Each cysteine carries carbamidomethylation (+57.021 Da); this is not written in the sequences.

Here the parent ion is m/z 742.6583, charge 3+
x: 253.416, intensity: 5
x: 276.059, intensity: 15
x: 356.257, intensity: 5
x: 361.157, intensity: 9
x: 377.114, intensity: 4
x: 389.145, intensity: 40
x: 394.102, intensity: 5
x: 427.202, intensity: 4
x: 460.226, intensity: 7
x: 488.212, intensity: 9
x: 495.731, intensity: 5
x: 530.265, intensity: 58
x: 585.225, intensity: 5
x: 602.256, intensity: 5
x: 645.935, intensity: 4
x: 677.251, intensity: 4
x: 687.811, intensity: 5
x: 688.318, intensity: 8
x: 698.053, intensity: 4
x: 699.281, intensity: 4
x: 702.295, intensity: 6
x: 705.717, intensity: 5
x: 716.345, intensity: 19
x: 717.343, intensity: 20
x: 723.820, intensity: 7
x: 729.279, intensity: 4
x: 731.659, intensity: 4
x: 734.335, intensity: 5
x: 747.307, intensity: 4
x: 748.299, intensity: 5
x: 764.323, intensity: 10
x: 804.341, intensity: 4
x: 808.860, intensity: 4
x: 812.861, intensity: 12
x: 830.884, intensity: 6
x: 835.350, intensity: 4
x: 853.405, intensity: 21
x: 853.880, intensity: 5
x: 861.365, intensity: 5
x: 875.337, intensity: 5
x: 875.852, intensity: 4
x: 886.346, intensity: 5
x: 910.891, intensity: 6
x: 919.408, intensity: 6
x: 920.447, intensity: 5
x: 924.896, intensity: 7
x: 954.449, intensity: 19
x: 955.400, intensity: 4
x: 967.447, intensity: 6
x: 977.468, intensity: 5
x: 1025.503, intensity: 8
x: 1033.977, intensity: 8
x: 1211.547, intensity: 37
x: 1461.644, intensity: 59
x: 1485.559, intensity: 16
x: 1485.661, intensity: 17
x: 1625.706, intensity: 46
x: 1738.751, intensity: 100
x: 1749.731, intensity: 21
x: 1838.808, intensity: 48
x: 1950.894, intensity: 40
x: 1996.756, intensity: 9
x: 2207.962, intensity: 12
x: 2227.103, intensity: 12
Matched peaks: {"b2": 276.059, "a3": 361.157, "b3": 389.145, "y7^2": 427.202, "b4": 488.212, "y5": 530.265, "b5-NH3": 585.225, "b5": 602.256, "y12^2": 687.811, "y6": 716.345, "b6-H2O": 747.307, "b6-NH3": 748.299, "y14-NH3^2": 804.341, "y14^2": 812.861, "y7": 853.405, "y15-NH3^2": 861.365, "y16-NH3^2": 910.891, "y16^2": 919.408, "y8": 954.449, "y17-NH3^2": 967.447, "y9": 1025.503, "y11": 1211.547, "y13": 1461.644, "y15": 1738.751, "y17": 1950.894}
ID: CDLVNYSYGEATHWPNSGR - 0.99
PTMs: only the fixed ones; Precursor mass error: -2.9 ppm; Matched intensity: 58%; Cleavages seen: 12 of 18; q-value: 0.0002; Protein match: Tripeptidyl-peptidase 2 (Tpp2, Q64514); Position in protein: 322-340; Order taken from the database: C1-D2, G9-E10, P15-R19

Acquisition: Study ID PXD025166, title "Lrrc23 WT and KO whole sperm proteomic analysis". Material from Mus musculus was analysed. Recorded for this sample: material: sperm; genotype: wild type; extract: urea lysate, trypsin digest. Enzymatic digestion was performed using trypsin. These spectra were measured on timsTOF Pro.